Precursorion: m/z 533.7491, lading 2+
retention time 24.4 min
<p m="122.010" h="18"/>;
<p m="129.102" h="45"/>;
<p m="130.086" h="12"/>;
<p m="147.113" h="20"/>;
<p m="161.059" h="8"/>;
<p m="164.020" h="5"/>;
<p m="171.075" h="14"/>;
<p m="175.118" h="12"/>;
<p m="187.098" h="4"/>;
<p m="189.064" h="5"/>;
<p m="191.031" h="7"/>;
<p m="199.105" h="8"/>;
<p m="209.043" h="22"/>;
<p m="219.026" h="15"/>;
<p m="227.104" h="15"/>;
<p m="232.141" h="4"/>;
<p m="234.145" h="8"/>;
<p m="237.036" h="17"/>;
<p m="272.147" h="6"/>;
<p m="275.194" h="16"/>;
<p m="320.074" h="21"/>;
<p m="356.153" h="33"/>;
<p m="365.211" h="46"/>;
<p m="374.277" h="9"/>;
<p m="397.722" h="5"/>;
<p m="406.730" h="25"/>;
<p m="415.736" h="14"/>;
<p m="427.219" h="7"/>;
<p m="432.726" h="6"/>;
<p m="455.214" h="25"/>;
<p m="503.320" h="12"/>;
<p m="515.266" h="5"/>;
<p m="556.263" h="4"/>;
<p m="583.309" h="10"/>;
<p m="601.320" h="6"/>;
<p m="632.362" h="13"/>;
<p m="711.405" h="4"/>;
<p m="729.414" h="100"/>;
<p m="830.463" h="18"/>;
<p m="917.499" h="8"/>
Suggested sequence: C[Methylthio]STPEEVKK (0.99)
Elemental formula: C43H75N11O16S2
Monoisotopic mass: 1065.4835 Da
Mass error: +0.2 ppm
Explained intensity: 74%
Measured neutral mass: 1065.484 Da
Order taken from the database: V7-K8
Peak labels: 122.010 is a(1), 129.102 is y(1)-H2O, 130.086 is y(1)-NH3, 147.113 is y(1), 209.043 is a(2), 219.026 is b(2)-H2O, 227.104 is internal-PE, 237.036 is b(2), 320.074 is b(3)-H2O, 365.211 is y(6) 2+, 374.277 is y(3), 406.730 is y(7)-H2O 2+, 415.736 is y(7) 2+, 455.214 is internal-PEEV, 503.320 is y(4), 583.309 is internal-PEEVK, 632.362 is y(5), 711.405 is y(6)-H2O, 729.414 is y(6), 830.463 is y(7), 917.499 is y(8)

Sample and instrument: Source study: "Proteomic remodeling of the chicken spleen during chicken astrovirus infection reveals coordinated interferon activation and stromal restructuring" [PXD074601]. The sample was prepared from Gallus gallus. Recorded for this sample: strain: specific-pathogen-free White Leghorn; material: spleen; time: 4 days post-infection. The protease used was trypsin. Instrument: Q Exactive.